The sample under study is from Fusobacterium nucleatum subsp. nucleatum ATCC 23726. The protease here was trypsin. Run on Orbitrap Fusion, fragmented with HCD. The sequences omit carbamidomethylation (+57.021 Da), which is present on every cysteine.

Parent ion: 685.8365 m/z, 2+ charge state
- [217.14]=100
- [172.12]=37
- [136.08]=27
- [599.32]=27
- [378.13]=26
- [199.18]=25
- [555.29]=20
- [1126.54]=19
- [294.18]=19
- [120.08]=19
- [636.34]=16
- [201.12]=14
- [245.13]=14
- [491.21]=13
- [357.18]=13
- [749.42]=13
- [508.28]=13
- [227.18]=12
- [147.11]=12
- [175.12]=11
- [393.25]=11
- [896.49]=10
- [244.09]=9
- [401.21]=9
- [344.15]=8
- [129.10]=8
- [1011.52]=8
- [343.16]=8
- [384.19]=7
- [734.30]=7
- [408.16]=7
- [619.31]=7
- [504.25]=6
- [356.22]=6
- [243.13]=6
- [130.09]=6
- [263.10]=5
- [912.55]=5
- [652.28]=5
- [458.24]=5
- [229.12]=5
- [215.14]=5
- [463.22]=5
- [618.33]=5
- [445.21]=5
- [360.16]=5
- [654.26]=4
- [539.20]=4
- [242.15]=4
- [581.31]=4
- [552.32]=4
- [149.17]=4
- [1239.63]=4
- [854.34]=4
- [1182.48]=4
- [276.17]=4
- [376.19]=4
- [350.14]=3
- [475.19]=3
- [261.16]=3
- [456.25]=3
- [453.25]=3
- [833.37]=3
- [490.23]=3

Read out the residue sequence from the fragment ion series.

Neutral precursor mass: 1369.658 Da, from m/z 685.8365 at charge 2+.

The y series is read from the C-terminus and starts from water plus a proton (19.018):
y1 147.11: +128.09 = K
y2 294.18: +147.07 = F
y3 393.25: +99.07 = V
y4 508.28: +115.03 = D
y5 636.34: +128.06 = Q
y6 749.42: +113.08 = L/I
y7 896.49: +147.07 = F
y8 1011.52: +115.03 = D
y9 1126.54: +115.02 = D
y10 1239.63: +113.09 = L/I
End of the y ladder to MH+: 131.04 = M

Reading the b ions from the N-terminus, with a proton (1.007) as the start:
b2 245.13: +244.12 = a mass that would fit F + P, or L/I + M
b3 360.16: +115.03 = D
b4 475.19: +115.03 = D

The match is the peptide MLDDFIQDVFK. Its calculated mass is 1369.659 Da. The masses do not tell L from I, so that choice is not read from the ladders.

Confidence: 99%
Identified fragments:
ion	m/z
immonium F	120.08
y1-H2O	129.10
y1-NH3	130.09
y1	147.11
LD-CO internal	201.12
a2	217.14
LD internal	229.12
IQ internal	242.15
QD internal	244.09
b2	245.13
FI internal	261.16
DF internal	263.10
y2-H2O	276.17
y2	294.18
QDV internal	343.16
LDD internal	344.15
IQD internal	357.18
b3	360.16
DFI internal	376.19
DDF internal	378.13
y3	393.25
IQDV internal	456.25
b4	475.19
QDVF internal	490.23
LDDF internal	491.21
DFIQ internal	504.25
y4	508.28
y5-H2O	618.33
y5-NH3	619.31
y5	636.34
y6	749.42
y7	896.49
y8	1011.52
y9	1126.54
y10	1239.63